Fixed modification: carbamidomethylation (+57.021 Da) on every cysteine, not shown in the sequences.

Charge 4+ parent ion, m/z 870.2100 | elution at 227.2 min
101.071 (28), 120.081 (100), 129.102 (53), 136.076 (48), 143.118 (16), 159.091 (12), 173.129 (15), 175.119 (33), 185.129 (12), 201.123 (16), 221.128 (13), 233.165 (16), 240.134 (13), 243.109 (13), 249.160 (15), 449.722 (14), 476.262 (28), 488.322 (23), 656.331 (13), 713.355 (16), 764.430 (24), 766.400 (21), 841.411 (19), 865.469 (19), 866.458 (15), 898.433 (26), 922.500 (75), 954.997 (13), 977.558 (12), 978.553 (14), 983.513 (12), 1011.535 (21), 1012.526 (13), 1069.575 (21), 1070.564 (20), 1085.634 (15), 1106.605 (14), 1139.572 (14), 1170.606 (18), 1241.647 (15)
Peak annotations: 175.119 y1, 488.322 y4, 764.430 y6, 865.469 y7, 922.500 y8, 1069.575 y9, 1170.606 y10, 1241.647 y11, 656.331 b5, 713.355 b6, 841.411 b7, 898.433 b8, 449.722 b8^2, 1011.535 b9, 1139.572 b10, 101.071 a1, 173.129 int SL-CO, 201.123 int SL, 243.109 int GQG, 120.081 F immonium
Possible sequences:
* QREELGQGLQGVEQKVQSLQATFGTFESILR via the M+1 peak (85%)
* something unlisted (15%)
Mods: none
Matched intensity: 58%
Source protein: Cytoskeleton-associated protein 4 (CKAP4, Q07065)
Protein's organism: Homo sapiens
Neutral mass: 3476.811 Da (M+1 peak)
Stretches of unproven order: Q1-L5, G11-Q20, F26-E27, S28-L30

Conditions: The sample material stems from Homo sapiens. Conditions of this sample: material: primary fibroblasts; treatment: interleukin 1-beta; extract: cytoplasmic fraction; method: Q Exactive, data-dependent, label-free. For digestion, trypsin was used. Peptides were fragmented with HCD.